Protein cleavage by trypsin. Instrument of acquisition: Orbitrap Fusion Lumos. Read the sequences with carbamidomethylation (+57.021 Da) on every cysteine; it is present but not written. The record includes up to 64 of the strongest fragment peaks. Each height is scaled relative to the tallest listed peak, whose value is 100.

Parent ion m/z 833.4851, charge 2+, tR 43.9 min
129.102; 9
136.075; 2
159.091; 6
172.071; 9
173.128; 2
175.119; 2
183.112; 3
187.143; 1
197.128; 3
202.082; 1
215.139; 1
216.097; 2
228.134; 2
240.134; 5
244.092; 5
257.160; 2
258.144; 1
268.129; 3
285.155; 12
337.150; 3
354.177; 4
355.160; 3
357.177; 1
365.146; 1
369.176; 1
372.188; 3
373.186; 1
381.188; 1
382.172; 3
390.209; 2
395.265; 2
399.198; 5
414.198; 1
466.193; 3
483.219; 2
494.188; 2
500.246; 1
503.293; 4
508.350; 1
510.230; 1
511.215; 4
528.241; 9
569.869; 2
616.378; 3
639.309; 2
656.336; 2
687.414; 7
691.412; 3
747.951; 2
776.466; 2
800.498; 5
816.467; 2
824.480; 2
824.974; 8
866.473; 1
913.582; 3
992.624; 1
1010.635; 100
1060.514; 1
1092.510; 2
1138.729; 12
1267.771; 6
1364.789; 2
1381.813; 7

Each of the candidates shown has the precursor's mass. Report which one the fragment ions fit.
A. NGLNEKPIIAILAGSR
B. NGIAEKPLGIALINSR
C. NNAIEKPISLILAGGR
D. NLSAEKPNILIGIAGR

A.

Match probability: 99%
Ions assigned: b2 172.07, y1 175.12, int. AGS 216.10, int. LN 228.13, int. EK-H2O 240.13, int. NE 244.09, a3 257.16, int. EK 258.14, b3-NH3 268.13, b3 285.16, int. NEK-H2O 354.18, int. LNE 357.18, int. NEK 372.19, y4-NH3 373.19, b4-H2O 381.19, b4-NH3 382.17, y4 390.21, int. PIIA 395.27, b4 399.20, int. GLNE 414.20, a5 500.25, y5 503.29, int. PIIAI 508.35, b5-H2O 510.23, b5-NH3 511.22, b5 528.24, y11(2+) 569.87, y6 616.38, b6-NH3 639.31, b6 656.34, y7 687.41, y13(2+) 691.41, y14(2+) 747.95, y15(2+) 776.47, y8 800.50, precursor-H2O(2+) 824.48, precursor-NH3(2+) 824.97, b8 866.47, y9 913.58, y10-H2O 992.62, y10 1010.64, y11 1138.73, y12 1267.77, y13-NH3 1364.79, y13 1381.81